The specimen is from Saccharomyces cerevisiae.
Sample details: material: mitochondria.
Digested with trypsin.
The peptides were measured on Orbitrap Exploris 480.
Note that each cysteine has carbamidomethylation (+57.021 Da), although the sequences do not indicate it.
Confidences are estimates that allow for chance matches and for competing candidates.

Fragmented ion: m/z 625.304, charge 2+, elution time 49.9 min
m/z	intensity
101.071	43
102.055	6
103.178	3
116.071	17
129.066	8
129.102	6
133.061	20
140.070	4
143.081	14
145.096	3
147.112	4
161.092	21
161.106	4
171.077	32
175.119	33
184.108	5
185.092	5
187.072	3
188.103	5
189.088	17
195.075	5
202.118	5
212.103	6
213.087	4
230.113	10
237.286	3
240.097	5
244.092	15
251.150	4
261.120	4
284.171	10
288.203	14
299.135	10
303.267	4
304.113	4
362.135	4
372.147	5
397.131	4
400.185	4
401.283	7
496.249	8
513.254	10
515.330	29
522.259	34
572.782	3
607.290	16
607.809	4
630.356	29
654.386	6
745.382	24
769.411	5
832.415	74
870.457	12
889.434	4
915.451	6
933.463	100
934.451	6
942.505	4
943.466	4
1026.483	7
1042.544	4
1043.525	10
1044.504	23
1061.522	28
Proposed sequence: STQTSDDNIIR
ID confidence: high
Not ruled out: none
Formula: C49H84N16O22
Calculated mass: 1248.5946 Da
Backbone bonds with an ion: 9 of 10
From protein: Peroxisomal membrane protein PEX17 (PEX17, P40155)
Observed mass: 1248.593 Da
Ion assignments: 101.071 is imm Q, 161.092 is a(2), 171.077 is b(2)-H2O, 175.119 is y(1), 189.088 is b(2), 202.118 is int. TQ-CO, 212.103 is int. TQ-H2O, 230.113 is int. TQ, 288.203 is y(2), 299.135 is b(3)-H2O, 304.113 is int. TSD, 400.185 is b(4)-H2O, 401.283 is y(3), 515.330 is y(4), 522.259 is y(9)-H2O 2+, 572.782 is y(10)-H2O 2+, 630.356 is y(5), 745.382 is y(6), 832.415 is y(7), 915.451 is y(8)-H2O, 933.463 is y(8), 1044.504 is y(9)-NH3, 1061.522 is y(9)